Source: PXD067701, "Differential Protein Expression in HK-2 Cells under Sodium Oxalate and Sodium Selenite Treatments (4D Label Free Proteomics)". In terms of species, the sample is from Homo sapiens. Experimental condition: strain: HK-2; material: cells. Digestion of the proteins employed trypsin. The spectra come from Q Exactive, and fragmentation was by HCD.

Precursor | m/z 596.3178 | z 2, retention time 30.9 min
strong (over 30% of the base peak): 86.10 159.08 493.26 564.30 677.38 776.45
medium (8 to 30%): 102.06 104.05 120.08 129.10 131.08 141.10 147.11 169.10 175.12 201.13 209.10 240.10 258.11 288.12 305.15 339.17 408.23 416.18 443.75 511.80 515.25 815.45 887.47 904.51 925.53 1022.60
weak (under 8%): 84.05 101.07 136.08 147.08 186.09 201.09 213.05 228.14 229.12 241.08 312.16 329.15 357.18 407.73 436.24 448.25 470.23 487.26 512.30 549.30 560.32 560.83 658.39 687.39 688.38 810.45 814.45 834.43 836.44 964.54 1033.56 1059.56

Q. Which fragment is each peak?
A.
- 175.12: y1 +R
- 436.24: y3 +FN
- 493.26: y4 +G
- 564.30: y5 +A
- 677.38: y6 +I
- 776.45: y7 +V
- 904.51: y8 +Q
- 1033.56: y9 +E
- 159.08: b2 +SA
- 288.12: b3 +E
- 416.18: b4 +Q
- 515.25: b5 +V
- 887.47: y8-NH3
- 131.08: a2
- 487.26: a5
- 201.09: internal AE
- 228.14: internal QV
- 329.15: internal AEQ
- 84.05: immonium E-H2O
- 86.10: immonium L/I
- 101.07: immonium Q
- 102.06: immonium E
- 120.08: immonium F

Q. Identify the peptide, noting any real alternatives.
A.
1) SAEQVIAGFNR (0.99)

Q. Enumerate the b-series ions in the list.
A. b2, b3, b4 and b5.

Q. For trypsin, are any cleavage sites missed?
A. None present.